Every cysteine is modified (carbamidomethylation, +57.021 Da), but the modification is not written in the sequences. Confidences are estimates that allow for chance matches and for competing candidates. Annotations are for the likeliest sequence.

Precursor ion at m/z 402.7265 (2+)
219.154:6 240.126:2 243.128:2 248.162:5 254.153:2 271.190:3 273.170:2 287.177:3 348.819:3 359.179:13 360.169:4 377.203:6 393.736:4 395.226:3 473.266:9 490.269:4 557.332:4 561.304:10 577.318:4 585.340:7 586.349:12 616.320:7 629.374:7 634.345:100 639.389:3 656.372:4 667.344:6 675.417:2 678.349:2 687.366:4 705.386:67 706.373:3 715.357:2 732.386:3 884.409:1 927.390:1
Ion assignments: y_2 +TK = 248.162, y_3 +E = 377.203, y_5 +SL = 577.318, y_6 +G = 634.345, y_7 +A = 705.386, y_3-NH3 = 360.169, y_4-NH3 = 473.266, y_6-H2O = 616.320, y_7-H2O = 687.366
Match: VAGSLETK (firm, 99%)
Calculated mass: 803.4389 Da; Precursor mass error: -0.5 ppm; Explained intensity: 64%; Cleavages seen: 5 of 7; Order not shown by the fragments: S4-L5, T7-K8

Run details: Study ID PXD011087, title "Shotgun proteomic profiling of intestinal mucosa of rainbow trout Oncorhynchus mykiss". The biological material was derived from Oncorhynchus mykiss. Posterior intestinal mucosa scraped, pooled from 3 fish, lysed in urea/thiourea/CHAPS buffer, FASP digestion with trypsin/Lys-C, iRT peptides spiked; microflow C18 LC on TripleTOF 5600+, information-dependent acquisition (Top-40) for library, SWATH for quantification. Conditions of this sample: material: posterior intestinal mucosa; treatment: Yersinia ruckeri biotype 1 (CSF007-82) bath exposure; time: 3 days post exposure; extract: FASP tryptic digest. Digestion protease: trypsin. Mass spectrometer: TripleTOF 5600.